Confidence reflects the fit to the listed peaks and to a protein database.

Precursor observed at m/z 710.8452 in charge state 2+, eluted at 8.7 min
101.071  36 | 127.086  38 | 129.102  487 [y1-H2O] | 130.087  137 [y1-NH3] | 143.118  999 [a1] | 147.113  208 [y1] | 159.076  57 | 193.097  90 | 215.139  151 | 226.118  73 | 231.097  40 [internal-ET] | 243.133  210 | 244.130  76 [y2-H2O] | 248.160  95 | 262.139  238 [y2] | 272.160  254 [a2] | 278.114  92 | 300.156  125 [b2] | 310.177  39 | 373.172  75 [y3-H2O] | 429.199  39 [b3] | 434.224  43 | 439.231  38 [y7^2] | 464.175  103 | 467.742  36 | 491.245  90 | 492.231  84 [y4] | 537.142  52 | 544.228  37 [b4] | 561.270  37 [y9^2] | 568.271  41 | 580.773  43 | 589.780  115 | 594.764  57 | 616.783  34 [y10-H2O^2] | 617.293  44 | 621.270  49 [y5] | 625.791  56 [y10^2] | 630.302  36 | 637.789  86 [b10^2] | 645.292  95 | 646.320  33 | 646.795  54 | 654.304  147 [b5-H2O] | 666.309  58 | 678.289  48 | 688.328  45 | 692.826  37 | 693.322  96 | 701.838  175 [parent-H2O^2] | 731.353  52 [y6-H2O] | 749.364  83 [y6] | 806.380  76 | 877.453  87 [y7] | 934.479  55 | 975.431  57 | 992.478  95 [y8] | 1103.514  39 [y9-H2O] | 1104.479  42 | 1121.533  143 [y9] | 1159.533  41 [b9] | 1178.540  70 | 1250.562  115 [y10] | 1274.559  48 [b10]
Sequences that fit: {"(cam)-IEEDKKETEDK": 0.80, "other": 0.20}
Measured neutral mass: 1419.676 Da

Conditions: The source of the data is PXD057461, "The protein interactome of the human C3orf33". The sample comes from Homo sapiens. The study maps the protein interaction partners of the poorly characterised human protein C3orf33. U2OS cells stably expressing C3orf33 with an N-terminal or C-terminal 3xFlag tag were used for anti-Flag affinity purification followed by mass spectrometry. Recorded for this sample: strain: U2OS; material: cells; genotype: stable expression of 3xFlag-tagged C3orf33; treatment: anti-Flag affinity purification; medium: DMEM high glucose with 10% FBS; extract: anti-Flag bead eluate (3xFlag peptide competition). The protein sample was treated with trypsin for digestion. Data acquired on Q Exactive.